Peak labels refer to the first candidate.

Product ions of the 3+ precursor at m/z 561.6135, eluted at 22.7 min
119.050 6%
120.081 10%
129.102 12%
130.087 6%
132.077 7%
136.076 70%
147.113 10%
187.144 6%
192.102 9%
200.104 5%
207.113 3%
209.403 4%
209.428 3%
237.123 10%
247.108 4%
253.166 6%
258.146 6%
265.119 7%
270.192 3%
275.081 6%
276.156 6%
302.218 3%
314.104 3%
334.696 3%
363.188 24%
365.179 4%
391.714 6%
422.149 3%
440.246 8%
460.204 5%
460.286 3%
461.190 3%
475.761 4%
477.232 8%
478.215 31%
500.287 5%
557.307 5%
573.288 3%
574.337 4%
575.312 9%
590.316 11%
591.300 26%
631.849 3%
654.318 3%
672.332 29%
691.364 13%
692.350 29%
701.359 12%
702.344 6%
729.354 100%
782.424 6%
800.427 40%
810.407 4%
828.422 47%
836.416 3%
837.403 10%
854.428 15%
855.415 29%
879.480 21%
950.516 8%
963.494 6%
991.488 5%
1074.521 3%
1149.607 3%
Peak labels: 147.113 -> y1 | 276.156 -> y2 | 363.188 -> y3 | 478.215 -> y4 | 591.300 -> y5 | 692.350 -> y6 | 855.415 -> y7 | 270.192 -> b2 | 500.287 -> b4 | 557.307 -> b5 | 672.332 -> b6 | 729.354 -> b7 | 365.179 -> b7^2 | 828.422 -> b8 | 991.488 -> b9 | 129.102 -> y1-H2O | 130.087 -> y1-NH3 | 258.146 -> y2-H2O | 460.204 -> y4-H2O | 461.190 -> y4-NH3 | 573.288 -> y5-H2O | 837.403 -> y7-H2O | 253.166 -> b2-NH3 | 654.318 -> b6-H2O | 810.407 -> b8-H2O | 1074.521 -> b10-H2O | 701.359 -> a7 | 800.427 -> a8 | 963.494 -> a9 | 237.123 -> int. YT-CO | 247.108 -> int. YT-H2O | 265.119 -> int. YT | 136.076 -> immonium Y
Rank 1: LRTEGDGVYTLN[Deamidated]SEK
Confidence: 0.98
Chemical formula: C71H115N19O28
Monoisotopic mass: 1681.8159 Da
Precursor mass error: +1.6 ppm
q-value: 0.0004
Measured neutral mass: 1681.819 Da

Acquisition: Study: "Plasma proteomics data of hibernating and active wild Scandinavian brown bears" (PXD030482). Derived from Ursus arctos arctos. Experimental condition: material: blood plasma (EDTA); extract: 50K MWCO filter permeate. Digested with trypsin. Run on Q Exactive HF, fragmented with HCD.